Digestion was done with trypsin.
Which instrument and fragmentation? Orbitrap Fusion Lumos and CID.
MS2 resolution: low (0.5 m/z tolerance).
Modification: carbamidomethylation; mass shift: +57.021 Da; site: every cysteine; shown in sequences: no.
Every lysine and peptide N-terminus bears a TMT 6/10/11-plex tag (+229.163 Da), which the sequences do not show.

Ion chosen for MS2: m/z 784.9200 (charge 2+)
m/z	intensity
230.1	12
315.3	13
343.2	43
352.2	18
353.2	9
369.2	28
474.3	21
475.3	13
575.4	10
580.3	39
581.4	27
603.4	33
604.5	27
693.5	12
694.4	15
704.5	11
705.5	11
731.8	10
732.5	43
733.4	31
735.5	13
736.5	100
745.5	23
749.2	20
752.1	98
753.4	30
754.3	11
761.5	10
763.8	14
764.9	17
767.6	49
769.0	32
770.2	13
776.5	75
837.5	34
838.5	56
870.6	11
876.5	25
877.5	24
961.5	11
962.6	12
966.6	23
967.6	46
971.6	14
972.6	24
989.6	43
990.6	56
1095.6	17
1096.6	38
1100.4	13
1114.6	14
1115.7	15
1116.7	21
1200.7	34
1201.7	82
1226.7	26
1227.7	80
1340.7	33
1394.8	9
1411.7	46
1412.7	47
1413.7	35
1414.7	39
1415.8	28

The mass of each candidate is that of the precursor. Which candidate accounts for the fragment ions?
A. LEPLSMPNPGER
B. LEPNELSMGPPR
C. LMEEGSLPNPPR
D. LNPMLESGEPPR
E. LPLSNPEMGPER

Candidate C. Ion types: b and y; matched: 4 for A, 5 for B, 15 for C, 5 for D and 4 for E.

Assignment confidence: confident, 99%
Peak labels:
b(4): 732.5
b(7): 989.6
b(1): 343.2
y(5): 580.3
y(8): 837.5
b(9): 1200.7
b(3): 603.4
y(3): 369.2
y(11): 1226.7
b(6): 876.5
y(9): 966.6
b(2): 474.3
y(3)-NH3: 352.2
y(10): 1095.6
b(7)-H2O: 971.6
a(1): 315.3
y(6): 693.5
a(5): 761.5
a(3): 575.4
b(11): 1394.8